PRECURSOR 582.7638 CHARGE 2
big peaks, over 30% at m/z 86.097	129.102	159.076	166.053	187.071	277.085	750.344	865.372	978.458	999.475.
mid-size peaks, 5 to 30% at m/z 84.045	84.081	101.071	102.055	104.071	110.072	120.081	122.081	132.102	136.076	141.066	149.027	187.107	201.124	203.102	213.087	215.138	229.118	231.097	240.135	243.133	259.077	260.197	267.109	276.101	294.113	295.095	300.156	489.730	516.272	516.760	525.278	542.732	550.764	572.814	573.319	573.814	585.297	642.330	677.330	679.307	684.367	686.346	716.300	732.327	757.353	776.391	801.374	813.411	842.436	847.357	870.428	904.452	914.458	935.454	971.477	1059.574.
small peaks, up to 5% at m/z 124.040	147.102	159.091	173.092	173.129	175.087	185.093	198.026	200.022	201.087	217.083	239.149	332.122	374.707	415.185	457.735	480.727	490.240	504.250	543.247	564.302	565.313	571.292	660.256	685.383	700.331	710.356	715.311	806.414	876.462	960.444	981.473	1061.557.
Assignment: GELDARDLEM[+15.9949], 99%
PTMs: oxidation on M10; Elemental formula: C46H77N13O20S; Intensity explained: 55%; Bond coverage: 7 of 9; Taxon: Homo sapiens; Observed mass: 1163.513 Da
Marked peaks: 86.097 -> immonium L/I, 166.053 -> y1, 187.071 -> b2, 865.372 -> y7, 999.475 -> b9, 159.076 -> a2, 750.344 -> y6, 978.458 -> y8, 277.085 -> y2-H2O, 870.428 -> b8, 102.055 -> immonium E, 801.374 -> y7-CH4SO, 231.097 -> y2-CH4SO, 84.045 -> immonium E-H2O, 229.118 -> int(LD), 757.353 -> b7, 847.357 -> y7-H2O, 295.095 -> y2, 914.458 -> y8-CH4SO, 300.156 -> b3, 201.124 -> int(LD-CO), 679.307 -> y5, 686.346 -> y6-CH4SO, 243.133 -> int(EL), 489.730 -> y8²⁺, 550.764 -> precursor-CH4SO²⁺, 842.436 -> a8, 215.138 -> int(EL-CO), 971.477 -> a9, 732.327 -> y6-H2O, 960.444 -> y8-H2O, 480.727 -> y8-H2O²⁺, 457.735 -> y8-CH4SO²⁺, 415.185 -> b4, 981.473 -> b9-H2O

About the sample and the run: Source organism: Homo sapiens. The sample: strain: HMy2.C1R transfected with HLA-B*40:02; material: B lymphoblastoid cells; extract: HLA class I-bound peptides (W6/32 immunoaffinity, acid elution). The peptides were analyzed without enzymatic digestion. The measurements used Q Exactive as the mass spectrometer and HCD for fragmentation.